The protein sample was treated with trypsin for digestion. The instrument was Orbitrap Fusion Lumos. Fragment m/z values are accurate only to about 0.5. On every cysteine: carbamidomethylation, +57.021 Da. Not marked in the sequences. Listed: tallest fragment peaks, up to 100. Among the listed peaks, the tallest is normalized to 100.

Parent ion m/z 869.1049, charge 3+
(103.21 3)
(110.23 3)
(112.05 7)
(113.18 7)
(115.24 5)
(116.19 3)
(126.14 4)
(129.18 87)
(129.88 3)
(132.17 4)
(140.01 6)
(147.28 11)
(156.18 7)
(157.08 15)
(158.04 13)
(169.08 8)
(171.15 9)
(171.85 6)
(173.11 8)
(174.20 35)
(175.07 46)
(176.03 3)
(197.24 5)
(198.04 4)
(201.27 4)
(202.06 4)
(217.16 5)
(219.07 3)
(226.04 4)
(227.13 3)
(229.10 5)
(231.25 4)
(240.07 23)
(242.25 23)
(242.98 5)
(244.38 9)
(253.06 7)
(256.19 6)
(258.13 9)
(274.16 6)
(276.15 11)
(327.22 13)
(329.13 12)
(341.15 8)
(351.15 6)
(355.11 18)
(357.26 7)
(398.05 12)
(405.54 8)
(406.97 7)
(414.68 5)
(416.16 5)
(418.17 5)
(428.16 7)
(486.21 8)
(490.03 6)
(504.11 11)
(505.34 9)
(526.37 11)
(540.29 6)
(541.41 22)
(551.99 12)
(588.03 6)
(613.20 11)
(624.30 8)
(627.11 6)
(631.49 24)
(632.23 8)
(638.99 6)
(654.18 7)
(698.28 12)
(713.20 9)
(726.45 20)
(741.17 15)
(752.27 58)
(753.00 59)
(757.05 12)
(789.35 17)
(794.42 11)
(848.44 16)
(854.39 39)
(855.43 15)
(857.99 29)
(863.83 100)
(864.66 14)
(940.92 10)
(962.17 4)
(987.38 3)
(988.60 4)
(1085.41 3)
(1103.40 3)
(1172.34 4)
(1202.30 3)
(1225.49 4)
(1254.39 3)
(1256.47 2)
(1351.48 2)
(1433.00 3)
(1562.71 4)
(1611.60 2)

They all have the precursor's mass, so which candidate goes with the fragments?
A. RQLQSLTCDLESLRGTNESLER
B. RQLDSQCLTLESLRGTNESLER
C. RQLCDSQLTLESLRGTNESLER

Option A: RQLQSLTCDLESLRGTNESLER. Number of matched b and y ions: 16 for A, 11 for B and 11 for C.

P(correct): 99%
Fragment assignments: 175.07 -> y1 +R, 504.11 -> y4 +SLE, 848.44 -> y7 +TNE, 631.49 -> y11++, 752.27 -> y13++ +LE, 940.92 -> y16++ +TCD, 398.05 -> b3 +RQL, 526.37 -> b4 +Q, 613.20 -> b5 +S, 726.45 -> b6 +L, 551.99 -> b9++ +TCD, 157.08 -> y1-H2O, 486.21 -> y4-H2O, 129.18 -> a1